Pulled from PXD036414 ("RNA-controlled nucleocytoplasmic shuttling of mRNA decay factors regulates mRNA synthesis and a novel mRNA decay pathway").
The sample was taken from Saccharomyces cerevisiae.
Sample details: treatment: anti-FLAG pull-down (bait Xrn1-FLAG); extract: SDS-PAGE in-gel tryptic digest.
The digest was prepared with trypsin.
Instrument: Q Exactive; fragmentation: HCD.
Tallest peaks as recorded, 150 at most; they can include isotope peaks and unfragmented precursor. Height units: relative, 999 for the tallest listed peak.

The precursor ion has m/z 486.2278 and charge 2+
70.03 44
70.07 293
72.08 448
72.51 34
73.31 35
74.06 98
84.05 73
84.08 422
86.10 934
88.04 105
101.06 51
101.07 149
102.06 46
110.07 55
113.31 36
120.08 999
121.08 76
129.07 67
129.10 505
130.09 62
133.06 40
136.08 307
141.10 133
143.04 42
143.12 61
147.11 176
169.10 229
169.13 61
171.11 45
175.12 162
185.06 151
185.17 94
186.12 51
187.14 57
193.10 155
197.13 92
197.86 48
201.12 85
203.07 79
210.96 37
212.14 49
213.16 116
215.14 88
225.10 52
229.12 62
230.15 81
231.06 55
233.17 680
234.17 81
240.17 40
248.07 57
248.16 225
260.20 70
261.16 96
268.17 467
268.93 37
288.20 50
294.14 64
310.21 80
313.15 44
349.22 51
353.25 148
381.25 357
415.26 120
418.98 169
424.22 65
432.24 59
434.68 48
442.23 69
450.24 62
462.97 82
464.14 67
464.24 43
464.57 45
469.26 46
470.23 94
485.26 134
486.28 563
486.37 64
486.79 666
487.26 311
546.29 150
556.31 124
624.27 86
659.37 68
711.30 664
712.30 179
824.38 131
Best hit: FLSC[+57.0215]TDTK
Match probability: 99%
Runners-up: -
Modifications: carbamidomethylation on C4 | Molecular formula: C41H66N10O15S | Theoretical neutral mass: 970.4430 Da | Mass error: -2.0 ppm | Share of listed intensity explained: 41% | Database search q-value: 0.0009 | Source protein: Pre-rRNA-processing protein IPI3 (IPI3, P53877) | Residues: 204-211 | Species: Saccharomyces cerevisiae
Assigned peaks:
  74.06 imm(T)
  84.08 imm(K-NH3)
  86.10 imm(L/I)
  88.04 imm(D)
  120.08 imm(F)
  121.08 imm(F) isotope
  129.10 y1-H2O
  130.09 y1-NH3
  147.11 y1
  230.15 y2-H2O
  233.17 a2
  234.17 a2 isotope
  248.16 y2
  261.16 b2
  464.14 internal SC[+57.0215]TD
  464.24 y4
  624.27 y5
  711.30 y6
  712.30 y6 isotope
  824.38 y7